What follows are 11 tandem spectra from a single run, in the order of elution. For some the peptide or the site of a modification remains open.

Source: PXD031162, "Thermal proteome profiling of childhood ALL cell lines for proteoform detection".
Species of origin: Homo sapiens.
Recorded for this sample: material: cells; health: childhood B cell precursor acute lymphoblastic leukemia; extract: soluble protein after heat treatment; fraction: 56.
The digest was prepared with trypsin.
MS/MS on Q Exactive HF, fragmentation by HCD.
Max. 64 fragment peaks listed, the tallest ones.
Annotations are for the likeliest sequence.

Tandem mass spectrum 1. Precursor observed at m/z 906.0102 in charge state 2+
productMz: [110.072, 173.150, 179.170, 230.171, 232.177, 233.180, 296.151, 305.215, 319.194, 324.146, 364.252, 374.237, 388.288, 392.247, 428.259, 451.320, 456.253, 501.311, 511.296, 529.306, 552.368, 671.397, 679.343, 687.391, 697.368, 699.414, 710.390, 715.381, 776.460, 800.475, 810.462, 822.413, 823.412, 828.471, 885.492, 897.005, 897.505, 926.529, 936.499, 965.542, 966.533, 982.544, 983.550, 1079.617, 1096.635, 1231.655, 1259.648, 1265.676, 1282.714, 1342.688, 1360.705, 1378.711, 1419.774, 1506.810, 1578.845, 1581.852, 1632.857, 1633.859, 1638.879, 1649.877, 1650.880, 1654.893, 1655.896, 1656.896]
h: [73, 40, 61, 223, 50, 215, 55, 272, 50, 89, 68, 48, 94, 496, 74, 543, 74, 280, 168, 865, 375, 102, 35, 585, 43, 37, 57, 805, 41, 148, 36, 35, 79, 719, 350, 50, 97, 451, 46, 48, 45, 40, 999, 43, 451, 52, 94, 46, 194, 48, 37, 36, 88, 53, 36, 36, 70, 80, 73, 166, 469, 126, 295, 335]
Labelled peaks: 451.320 -> y(1), 552.368 -> y(2), 926.529 -> y(5), 983.550 -> y(6), 1096.635 -> y(7), 1282.714 -> y(8), 1419.774 -> y(9), 710.390 -> y(9)(2+), 392.247 -> b(1), 529.306 -> b(2), 715.381 -> b(3), 828.471 -> b(4), 885.492 -> b(5), 982.544 -> b(6), 1259.648 -> b(8), 1360.705 -> b(9), 965.542 -> y(6)-H2O, 1079.617 -> y(7)-NH3, 1265.676 -> y(8)-NH3, 511.296 -> b(2)-H2O, 810.462 -> b(4)-H2O, 1342.688 -> b(9)-H2O, 364.252 -> a(1), 501.311 -> a(2), 687.391 -> a(3), 800.475 -> a(4), 1231.655 -> a(8), 897.005 -> precursor-H2O(2+), 897.505 -> precursor-NH3(2+), 296.151 -> internal HW-CO, 324.146 -> internal HW, 110.072 -> immonium H, 305.215 -> whole tag
Proposed peptides:
1. [TMTpro]-SHWLGPNYTK[TMTpro] (almost certain, 99%)
Matched intensity: 73% | Residues the ladder does not order: N7-Y8

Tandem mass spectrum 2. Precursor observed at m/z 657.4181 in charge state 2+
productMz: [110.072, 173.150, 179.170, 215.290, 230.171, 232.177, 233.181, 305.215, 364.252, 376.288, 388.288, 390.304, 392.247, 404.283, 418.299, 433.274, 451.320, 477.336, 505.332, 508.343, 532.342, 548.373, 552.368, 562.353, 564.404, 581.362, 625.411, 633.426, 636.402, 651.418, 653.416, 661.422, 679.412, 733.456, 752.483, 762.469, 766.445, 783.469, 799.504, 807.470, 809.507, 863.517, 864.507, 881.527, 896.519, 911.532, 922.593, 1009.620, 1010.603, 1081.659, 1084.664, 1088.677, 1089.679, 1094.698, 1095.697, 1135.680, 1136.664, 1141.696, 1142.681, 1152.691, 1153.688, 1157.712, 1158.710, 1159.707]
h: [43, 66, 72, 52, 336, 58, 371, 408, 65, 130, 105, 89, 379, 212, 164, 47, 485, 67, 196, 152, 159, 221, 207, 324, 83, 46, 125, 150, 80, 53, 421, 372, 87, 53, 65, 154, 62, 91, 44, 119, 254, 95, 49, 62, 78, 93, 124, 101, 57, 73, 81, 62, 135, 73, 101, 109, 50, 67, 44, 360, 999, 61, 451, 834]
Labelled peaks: 451.320 -> y(1), 552.368 -> y(2), 653.416 -> y(3), 752.483 -> y(4), 809.507 -> y(5), 922.593 -> y(6), 392.247 -> b(1), 505.332 -> b(2), 562.353 -> b(3), 661.422 -> b(4), 762.469 -> b(5), 863.517 -> b(6), 364.252 -> a(1), 477.336 -> a(2), 633.426 -> a(4), 305.215 -> whole tag
Proposed peptides:
1. [TMTpro]-SLGVTTK[TMTpro] (almost certain, 99%)
Matched intensity: 35% | Residues the ladder does not order: none

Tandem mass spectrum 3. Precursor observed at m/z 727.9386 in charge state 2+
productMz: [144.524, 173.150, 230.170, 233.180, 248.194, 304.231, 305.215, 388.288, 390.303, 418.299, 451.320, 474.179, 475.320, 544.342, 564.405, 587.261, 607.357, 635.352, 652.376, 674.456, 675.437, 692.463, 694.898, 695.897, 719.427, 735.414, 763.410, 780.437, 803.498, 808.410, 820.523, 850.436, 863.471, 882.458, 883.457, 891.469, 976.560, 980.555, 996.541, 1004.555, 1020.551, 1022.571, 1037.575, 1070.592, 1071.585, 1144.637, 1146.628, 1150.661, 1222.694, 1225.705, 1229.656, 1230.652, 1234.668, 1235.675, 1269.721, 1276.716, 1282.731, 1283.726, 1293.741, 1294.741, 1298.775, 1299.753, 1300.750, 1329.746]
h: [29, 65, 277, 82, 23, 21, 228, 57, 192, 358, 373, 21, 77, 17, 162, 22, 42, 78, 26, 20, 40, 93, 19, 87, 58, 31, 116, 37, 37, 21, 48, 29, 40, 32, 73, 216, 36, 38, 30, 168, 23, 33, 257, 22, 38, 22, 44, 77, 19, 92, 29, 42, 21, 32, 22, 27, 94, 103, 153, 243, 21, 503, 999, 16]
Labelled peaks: 451.320 -> y(1), 564.405 -> y(2), 692.463 -> y(3), 820.523 -> y(4), 980.555 -> y(5), 1037.575 -> y(6), 418.299 -> b(1), 475.320 -> b(2), 635.352 -> b(3), 763.410 -> b(4), 891.469 -> b(5), 1004.555 -> b(6), 674.456 -> y(3)-H2O, 675.437 -> y(3)-NH3, 803.498 -> y(4)-NH3, 1020.551 -> y(6)-NH3, 390.303 -> a(1), 607.357 -> a(3), 735.414 -> a(4), 863.471 -> a(5), 976.560 -> a(6), 719.427 -> precursor-NH3(2+), 474.179 -> internal GC[Carbamidomethyl]QQ, 305.215 -> whole tag
Proposed peptides:
1. [TMTpro]-IGC[Carbamidomethyl]QQLK[TMTpro] (almost certain, 99%)
Matched intensity: 43% | Residues the ladder does not order: none

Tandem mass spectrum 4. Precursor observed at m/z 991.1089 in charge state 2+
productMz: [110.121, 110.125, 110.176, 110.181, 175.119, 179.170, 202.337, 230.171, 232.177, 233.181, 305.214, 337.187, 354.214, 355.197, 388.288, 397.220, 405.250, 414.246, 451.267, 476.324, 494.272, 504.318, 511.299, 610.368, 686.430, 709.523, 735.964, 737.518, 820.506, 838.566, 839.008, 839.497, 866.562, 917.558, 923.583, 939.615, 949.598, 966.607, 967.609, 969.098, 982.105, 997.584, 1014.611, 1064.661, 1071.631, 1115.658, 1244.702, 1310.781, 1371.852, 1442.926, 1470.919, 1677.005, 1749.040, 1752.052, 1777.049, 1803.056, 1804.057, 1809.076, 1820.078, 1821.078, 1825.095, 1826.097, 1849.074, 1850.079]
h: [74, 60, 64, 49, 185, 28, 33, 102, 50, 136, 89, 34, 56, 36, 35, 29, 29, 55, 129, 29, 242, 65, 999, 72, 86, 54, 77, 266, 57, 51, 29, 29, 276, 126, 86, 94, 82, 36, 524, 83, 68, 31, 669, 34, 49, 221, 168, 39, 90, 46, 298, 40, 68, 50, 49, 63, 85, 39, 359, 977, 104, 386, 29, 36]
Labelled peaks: 175.119 -> y(1), 414.246 -> y(4), 511.299 -> y(5), 610.368 -> y(6), 820.506 -> y(8), 917.558 -> y(9), 1014.611 -> y(10), 1115.658 -> y(11), 1244.702 -> y(12), 737.518 -> b(1), 866.562 -> b(2), 967.609 -> b(3), 1064.661 -> b(4), 1371.852 -> b(7), 686.430 -> b(7)(2+), 1470.919 -> b(8), 735.964 -> b(8)(2+), 397.220 -> y(4)-NH3, 494.272 -> y(5)-NH3, 997.584 -> y(10)-NH3, 949.598 -> b(3)-H2O, 709.523 -> a(1), 838.566 -> a(2), 939.615 -> a(3), 1442.926 -> a(8), 982.105 -> precursor-H2O(2+), 337.187 -> internal PPAA, 405.250 -> internal PPPL, 504.318 -> internal PPPLV, 305.214 -> whole tag
Proposed peptides:
1. [TMTpro]-K[TMTpro]ETPPPLVPPAAR (almost certain, 99%)
Matched intensity: 59% | Residues the ladder does not order: P6-L7, P10-A12

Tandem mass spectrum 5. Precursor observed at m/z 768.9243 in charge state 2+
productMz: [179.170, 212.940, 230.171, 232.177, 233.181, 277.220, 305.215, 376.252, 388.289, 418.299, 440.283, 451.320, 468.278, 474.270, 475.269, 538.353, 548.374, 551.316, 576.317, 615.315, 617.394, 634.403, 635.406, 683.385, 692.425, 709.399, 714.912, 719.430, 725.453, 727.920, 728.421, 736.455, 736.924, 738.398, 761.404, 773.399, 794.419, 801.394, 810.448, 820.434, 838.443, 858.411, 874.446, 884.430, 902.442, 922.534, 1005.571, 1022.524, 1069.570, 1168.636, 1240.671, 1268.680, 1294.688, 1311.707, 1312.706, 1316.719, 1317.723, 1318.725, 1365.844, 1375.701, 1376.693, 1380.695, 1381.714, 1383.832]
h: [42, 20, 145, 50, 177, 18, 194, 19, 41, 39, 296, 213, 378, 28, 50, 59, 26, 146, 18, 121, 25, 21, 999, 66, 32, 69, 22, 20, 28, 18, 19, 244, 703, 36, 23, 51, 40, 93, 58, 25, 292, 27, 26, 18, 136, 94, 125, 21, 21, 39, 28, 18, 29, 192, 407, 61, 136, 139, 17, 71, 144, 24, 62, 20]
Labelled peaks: 451.320 -> y(1), 538.353 -> y(2), 635.406 -> y(3), 736.455 -> y(4), 922.534 -> y(5), 1069.570 -> y(6), 468.278 -> b(1), 615.315 -> b(2), 801.394 -> b(3), 902.442 -> b(4), 617.394 -> y(3)-H2O, 719.430 -> y(4)-NH3, 1005.571 -> y(6)-CH4SO, 551.316 -> b(2)-CH4SO, 838.443 -> b(4)-CH4SO, 884.430 -> b(4)-H2O, 1022.524 -> b(6)-CH4SO, 440.283 -> a(1), 773.399 -> a(3), 874.446 -> a(4), 736.924 -> precursor-CH4SO(2+), 305.215 -> whole tag
Proposed peptides:
1. [TMTpro]-YM[Oxidation]WTPSK[TMTpro] (almost certain, 99%)
Matched intensity: 63% | Residues the ladder does not order: none

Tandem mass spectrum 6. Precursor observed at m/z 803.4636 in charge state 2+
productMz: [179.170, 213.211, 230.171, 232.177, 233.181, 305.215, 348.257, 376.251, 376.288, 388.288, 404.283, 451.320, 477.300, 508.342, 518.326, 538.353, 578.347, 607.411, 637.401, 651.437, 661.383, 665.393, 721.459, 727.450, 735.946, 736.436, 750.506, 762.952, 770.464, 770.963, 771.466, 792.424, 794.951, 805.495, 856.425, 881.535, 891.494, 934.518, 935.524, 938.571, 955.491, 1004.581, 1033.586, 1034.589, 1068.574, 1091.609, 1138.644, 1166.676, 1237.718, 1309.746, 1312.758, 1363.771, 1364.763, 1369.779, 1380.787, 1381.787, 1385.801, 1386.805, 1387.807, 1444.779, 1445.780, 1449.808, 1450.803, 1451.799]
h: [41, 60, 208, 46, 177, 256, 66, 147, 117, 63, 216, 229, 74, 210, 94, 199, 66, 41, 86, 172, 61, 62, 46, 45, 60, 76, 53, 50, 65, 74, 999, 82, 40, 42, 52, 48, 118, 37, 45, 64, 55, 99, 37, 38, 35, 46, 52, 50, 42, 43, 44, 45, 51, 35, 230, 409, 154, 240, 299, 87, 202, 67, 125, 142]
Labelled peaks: 451.320 -> y(1), 538.353 -> y(2), 651.437 -> y(3), 750.506 -> y(4), 376.251 -> b(1), 477.300 -> b(2), 578.347 -> b(3), 856.425 -> b(5), 955.491 -> b(6), 1068.574 -> b(7), 1166.676 -> y(8)-CH4SO, 661.383 -> b(4)-CH4SO, 792.424 -> b(5)-CH4SO, 891.494 -> b(6)-CH4SO, 1004.581 -> b(7)-CH4SO, 1091.609 -> b(8)-CH4SO, 348.257 -> a(1), 771.466 -> precursor-CH4SO(2+), 794.951 -> precursor-NH3(2+), 305.215 -> whole tag
Proposed peptides:
1. [TMTpro]-ATTM[Oxidation]MVLSK[TMTpro] (highly likely, 90%)
2. [TMTpro]-ATTMM[Oxidation]VLSK[TMTpro] (less likely, 10%)
The site of the modification is ambiguous.
Matched intensity: 40% | Residues the ladder does not order: M4-M5

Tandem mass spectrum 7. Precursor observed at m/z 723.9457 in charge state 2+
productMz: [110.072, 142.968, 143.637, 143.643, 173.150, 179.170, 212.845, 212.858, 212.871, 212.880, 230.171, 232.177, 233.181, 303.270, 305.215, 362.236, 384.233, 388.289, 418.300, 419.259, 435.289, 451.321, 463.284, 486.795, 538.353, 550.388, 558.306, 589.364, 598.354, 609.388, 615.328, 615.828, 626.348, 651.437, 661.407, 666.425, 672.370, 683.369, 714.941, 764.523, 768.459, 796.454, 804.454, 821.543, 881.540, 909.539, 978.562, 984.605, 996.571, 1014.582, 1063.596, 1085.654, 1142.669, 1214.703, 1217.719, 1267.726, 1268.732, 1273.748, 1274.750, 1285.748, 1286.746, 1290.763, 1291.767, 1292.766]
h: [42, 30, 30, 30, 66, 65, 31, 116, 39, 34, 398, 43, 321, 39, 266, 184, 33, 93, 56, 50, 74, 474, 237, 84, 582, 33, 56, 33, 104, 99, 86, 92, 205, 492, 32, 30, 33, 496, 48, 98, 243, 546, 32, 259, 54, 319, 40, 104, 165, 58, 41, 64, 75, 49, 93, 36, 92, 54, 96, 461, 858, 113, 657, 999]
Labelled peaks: 451.321 -> y(1), 538.353 -> y(2), 651.437 -> y(3), 764.523 -> y(4), 821.543 -> y(5), 984.605 -> y(6), 1085.654 -> y(7), 362.236 -> b(1), 463.284 -> b(2), 626.348 -> b(3), 683.369 -> b(4), 796.454 -> b(5), 909.539 -> b(6), 996.571 -> b(7), 978.562 -> b(7)-H2O, 435.289 -> a(2), 598.354 -> a(3), 768.459 -> a(5), 881.540 -> a(6), 714.941 -> precursor-H2O(2+), 305.215 -> whole tag
Proposed peptides:
1. [TMTpro]-GTYGILSK[TMTpro] (almost certain, 99%)
Matched intensity: 47% | Residues the ladder does not order: none

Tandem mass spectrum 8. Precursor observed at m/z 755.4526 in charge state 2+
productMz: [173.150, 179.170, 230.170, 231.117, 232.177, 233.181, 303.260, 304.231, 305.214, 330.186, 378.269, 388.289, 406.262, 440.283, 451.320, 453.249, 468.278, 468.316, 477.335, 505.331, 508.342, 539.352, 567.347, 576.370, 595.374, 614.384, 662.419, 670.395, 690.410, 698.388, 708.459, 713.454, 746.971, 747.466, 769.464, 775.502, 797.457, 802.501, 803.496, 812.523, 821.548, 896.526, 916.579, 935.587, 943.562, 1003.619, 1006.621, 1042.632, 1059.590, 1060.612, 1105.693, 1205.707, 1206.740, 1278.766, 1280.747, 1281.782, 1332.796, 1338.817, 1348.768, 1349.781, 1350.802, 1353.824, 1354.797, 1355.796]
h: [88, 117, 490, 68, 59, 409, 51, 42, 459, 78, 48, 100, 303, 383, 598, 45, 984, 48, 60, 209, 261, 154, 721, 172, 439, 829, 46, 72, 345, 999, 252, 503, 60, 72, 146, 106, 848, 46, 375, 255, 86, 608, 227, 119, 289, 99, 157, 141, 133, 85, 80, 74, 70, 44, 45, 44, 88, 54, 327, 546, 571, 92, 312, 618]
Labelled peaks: 451.320 -> y(1), 614.384 -> y(2), 713.454 -> y(3), 812.523 -> y(4), 943.562 -> y(5), 1042.632 -> y(6), 468.278 -> b(1), 567.347 -> b(2), 698.388 -> b(3), 797.457 -> b(4), 896.526 -> b(5), 1059.590 -> b(6), 440.283 -> a(1), 539.352 -> a(2), 670.395 -> a(3), 769.464 -> a(4), 231.117 -> internal VM, 330.186 -> internal VMV, 305.214 -> whole tag
Proposed peptides:
1. [TMTpro]-YVMVVYK[TMTpro] (almost certain, 99%)
Matched intensity: 51% | Residues the ladder does not order: none

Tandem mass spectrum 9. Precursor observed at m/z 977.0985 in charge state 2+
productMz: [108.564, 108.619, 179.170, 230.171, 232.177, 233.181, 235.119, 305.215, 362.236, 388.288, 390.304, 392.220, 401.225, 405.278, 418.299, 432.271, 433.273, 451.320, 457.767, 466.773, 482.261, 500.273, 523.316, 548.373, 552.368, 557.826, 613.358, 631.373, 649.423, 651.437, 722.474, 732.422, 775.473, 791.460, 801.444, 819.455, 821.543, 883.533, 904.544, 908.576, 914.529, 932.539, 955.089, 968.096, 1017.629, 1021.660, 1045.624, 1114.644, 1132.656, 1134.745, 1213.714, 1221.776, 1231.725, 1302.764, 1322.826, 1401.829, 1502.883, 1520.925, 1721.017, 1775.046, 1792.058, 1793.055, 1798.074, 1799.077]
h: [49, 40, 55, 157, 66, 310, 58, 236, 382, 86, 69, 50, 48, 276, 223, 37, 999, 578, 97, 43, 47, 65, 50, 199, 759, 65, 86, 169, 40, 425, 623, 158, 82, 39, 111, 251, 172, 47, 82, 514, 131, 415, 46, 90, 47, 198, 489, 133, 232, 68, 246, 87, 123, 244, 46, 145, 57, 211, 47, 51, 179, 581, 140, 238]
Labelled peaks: 451.320 -> y(1), 552.368 -> y(2), 651.437 -> y(3), 722.474 -> y(4), 821.543 -> y(5), 908.576 -> y(6), 1021.660 -> y(7), 1134.745 -> y(8), 1221.776 -> y(9), 1322.826 -> y(10), 1520.925 -> y(12), 362.236 -> b(1), 433.273 -> b(2), 631.373 -> b(4), 732.422 -> b(5), 819.455 -> b(6), 932.539 -> b(7), 1045.624 -> b(8), 1132.656 -> b(9), 1231.725 -> b(10), 1302.764 -> b(11), 1401.829 -> b(12), 1502.883 -> b(13), 613.358 -> b(4)-H2O, 801.444 -> b(6)-H2O, 914.529 -> b(7)-H2O, 1114.644 -> b(9)-H2O, 1213.714 -> b(10)-H2O, 405.278 -> a(2), 791.460 -> a(6), 904.544 -> a(7), 1017.629 -> a(8), 968.096 -> precursor-H2O(2+), 500.273 -> internal PTTSL, 305.215 -> whole tag
Proposed peptides:
1. [TMTpro]-GAPTTSLISVAVTK[TMTpro] (almost certain, 99%)
Matched intensity: 74% | Residues the ladder does not order: P3-T4

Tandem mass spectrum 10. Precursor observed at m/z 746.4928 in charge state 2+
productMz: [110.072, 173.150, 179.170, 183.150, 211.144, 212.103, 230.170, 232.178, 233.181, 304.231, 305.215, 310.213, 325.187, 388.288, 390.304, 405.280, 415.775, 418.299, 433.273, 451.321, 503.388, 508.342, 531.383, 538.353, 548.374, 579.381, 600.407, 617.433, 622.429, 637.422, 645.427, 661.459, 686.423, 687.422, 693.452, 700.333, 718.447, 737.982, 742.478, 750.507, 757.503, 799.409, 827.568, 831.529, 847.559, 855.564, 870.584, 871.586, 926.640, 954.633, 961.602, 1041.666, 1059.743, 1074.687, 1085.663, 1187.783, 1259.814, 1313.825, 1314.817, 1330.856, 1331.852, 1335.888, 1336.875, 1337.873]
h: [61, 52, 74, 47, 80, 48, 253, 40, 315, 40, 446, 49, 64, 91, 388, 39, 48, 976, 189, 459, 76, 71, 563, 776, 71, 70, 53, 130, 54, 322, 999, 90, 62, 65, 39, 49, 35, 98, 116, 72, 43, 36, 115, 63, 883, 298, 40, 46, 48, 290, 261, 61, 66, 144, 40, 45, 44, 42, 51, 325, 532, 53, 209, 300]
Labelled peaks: 451.321 -> y(1), 538.353 -> y(2), 637.422 -> y(3), 750.507 -> y(4), 847.559 -> y(5), 961.602 -> y(6), 1074.687 -> y(7), 418.299 -> b(1), 531.383 -> b(2), 645.427 -> b(3), 742.478 -> b(4), 855.564 -> b(5), 954.633 -> b(6), 1041.666 -> b(7), 390.304 -> a(1), 503.388 -> a(2), 617.433 -> a(3), 827.568 -> a(5), 926.640 -> a(6), 737.982 -> precursor-NH3(2+), 183.150 -> internal PL-CO, 211.144 -> internal PL, 212.103 -> internal NP, 310.213 -> internal PLV, 325.187 -> internal LNP, 305.215 -> whole tag
Proposed peptides:
1. [TMTpro]-LLNPLVSK[TMTpro] (about even, 50%)
2. [TMTpro]-ILNPLVSK[TMTpro] (about even, 50%)
The I/L forms fit the peaks equally well.

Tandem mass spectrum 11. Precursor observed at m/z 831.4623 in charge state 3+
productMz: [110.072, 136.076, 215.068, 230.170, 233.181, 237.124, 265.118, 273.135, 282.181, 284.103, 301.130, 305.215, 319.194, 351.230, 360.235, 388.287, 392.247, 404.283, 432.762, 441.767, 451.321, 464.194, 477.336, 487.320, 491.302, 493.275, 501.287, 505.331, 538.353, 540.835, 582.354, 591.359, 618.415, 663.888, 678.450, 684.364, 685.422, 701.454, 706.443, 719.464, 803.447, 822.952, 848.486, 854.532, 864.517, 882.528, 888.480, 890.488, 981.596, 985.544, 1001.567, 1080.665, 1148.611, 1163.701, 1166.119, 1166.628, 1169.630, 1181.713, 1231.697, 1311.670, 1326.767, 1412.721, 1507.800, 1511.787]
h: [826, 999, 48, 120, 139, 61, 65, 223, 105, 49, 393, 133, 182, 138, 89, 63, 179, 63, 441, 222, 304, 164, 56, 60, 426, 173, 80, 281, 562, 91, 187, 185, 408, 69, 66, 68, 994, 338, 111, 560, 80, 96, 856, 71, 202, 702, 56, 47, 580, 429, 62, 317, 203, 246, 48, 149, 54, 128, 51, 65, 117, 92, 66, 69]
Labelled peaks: 451.321 -> y(1), 538.353 -> y(2), 685.422 -> y(3), 848.486 -> y(4), 985.544 -> y(5), 493.275 -> y(5)(2+), 1148.611 -> y(6), 1311.670 -> y(7), 1412.721 -> y(8), 1511.787 -> y(9), 392.247 -> b(1), 505.331 -> b(2), 618.415 -> b(3), 719.464 -> b(4), 882.528 -> b(5), 981.596 -> b(6), 1080.665 -> b(7), 1181.713 -> b(8), 822.952 -> b(11)(2+), 487.320 -> b(2)-H2O, 701.454 -> b(4)-H2O, 864.517 -> b(5)-H2O, 1163.701 -> b(8)-H2O, 1326.767 -> b(9)-H2O, 477.336 -> a(2), 854.532 -> a(5), 237.124 -> internal TY-CO, 265.118 -> internal TY, 273.135 -> internal YH-CO, 301.130 -> internal YH, 464.194 -> internal YYH, 110.072 -> immonium H, 136.076 -> immonium Y, 305.215 -> whole tag
Proposed peptides:
1. [TMTpro]-SIITYVVTYYHYFSK[TMTpro] (almost certain, 99%)
Matched intensity: 75% | Residues the ladder does not order: none